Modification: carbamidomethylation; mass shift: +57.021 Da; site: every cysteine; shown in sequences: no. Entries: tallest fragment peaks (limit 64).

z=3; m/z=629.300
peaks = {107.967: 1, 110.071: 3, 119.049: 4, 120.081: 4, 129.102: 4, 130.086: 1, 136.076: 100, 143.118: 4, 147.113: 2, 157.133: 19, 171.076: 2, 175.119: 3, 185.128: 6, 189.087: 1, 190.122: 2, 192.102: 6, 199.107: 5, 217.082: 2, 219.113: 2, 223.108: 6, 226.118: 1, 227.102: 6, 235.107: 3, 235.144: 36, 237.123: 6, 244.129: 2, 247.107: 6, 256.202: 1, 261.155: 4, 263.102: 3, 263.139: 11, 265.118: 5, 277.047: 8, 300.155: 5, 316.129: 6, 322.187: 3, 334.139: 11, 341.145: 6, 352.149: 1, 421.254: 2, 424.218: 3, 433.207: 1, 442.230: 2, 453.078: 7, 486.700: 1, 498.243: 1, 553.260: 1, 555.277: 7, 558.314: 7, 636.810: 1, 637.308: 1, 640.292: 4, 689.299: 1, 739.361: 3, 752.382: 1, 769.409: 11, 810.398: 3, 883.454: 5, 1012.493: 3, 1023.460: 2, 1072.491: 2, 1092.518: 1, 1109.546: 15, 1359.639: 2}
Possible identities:
1. YVYTSYPENPNHVFR (0.99)
Modifications: none; Chemical formula: C88H120N22O25; Cleavages seen: 11 of 14; Protein: Common salivary protein 1, isoform CRA_a (Csap1, A6HCN7); Protein's organism: Rattus norvegicus
Peak assignments: 175.119 y1 +R, 322.187 y2 +F, 421.254 y3 +V, 558.314 y4 +H, 769.409 y6 +PN, 883.454 y7 +N, 442.230 y7 2+, 1012.493 y8 +E, 1109.546 y9 +P, 555.277 y9 2+, 636.810 y10 2+ +Y, 1359.639 y11 +S, 263.139 b2 +YV, 752.382 y6-NH3, 498.243 y8-NH3 2+, 1092.518 y9-NH3, 235.144 a2, 171.076 int. TS-H2O, 189.087 int. TS, 199.107 int. PE-CO, 227.102 int. PE, 237.123 int. YT-CO, 247.107 int. YT-H2O, 265.118 int. YT, 334.139 int. YTS-H2O, 341.145 int. PEN, 352.149 int. YTS, 689.299 int. PENPNH, 110.071 imm(H), 120.081 imm(F), 136.076 imm(Y), 637.308 y10 2+ iso1

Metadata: Sample: Rattus norvegicus. The sample: method: nanoLC-MS/MS, data-dependent acquisition, label-free. Enzyme: trypsin.